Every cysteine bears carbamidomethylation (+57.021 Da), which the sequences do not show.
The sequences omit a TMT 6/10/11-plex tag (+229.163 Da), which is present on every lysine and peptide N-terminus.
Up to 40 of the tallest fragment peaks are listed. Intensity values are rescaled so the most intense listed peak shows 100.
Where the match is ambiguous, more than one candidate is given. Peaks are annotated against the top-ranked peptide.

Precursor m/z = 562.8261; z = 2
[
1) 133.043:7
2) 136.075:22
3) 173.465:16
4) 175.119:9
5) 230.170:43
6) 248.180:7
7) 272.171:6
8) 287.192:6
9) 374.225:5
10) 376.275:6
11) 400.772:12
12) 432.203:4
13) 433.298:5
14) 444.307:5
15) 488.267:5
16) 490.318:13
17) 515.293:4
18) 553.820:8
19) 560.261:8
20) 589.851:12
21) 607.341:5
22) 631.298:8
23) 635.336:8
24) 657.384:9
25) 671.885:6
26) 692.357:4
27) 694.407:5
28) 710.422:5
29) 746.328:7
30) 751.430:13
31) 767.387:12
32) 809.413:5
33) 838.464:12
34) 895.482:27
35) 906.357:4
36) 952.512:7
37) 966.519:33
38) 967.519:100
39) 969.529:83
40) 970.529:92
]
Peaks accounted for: y(1) +K = 376.275; y(2) +G = 433.298; y(3) +G = 490.318; y(5) +GF = 694.407; y(6) +G = 751.430; y(7) +S = 838.464; b(1) +G = 287.192; b(2) +S = 374.225; b(4) +GG = 488.267; b(5) +F = 635.336; b(6) +G = 692.357; a(5) = 607.341; p-H2O++ = 553.820; tag ion = 230.170
Sequence: GSGGFGGK [0.90]
Theoretical neutral mass: 1123.6392 Da
Error: -1.3 ppm
Explained intensity: 22%
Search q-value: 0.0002
Taxon: Chaetomium thermophilum
Observed mass: 1123.638 Da

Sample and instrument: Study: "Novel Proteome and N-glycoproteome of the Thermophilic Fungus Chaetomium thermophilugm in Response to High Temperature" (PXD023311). Derived from Thermochaetoides thermophila. Recorded for this sample: strain: CGMCC 3.17990; material: mycelium; medium: CCM medium; time: 3 days growth; temperature: 30, 50 and 55 °C mixed in one TMT set; fraction: 15. Cleavage enzyme: trypsin. Acquisition: HCD on Q Exactive Plus.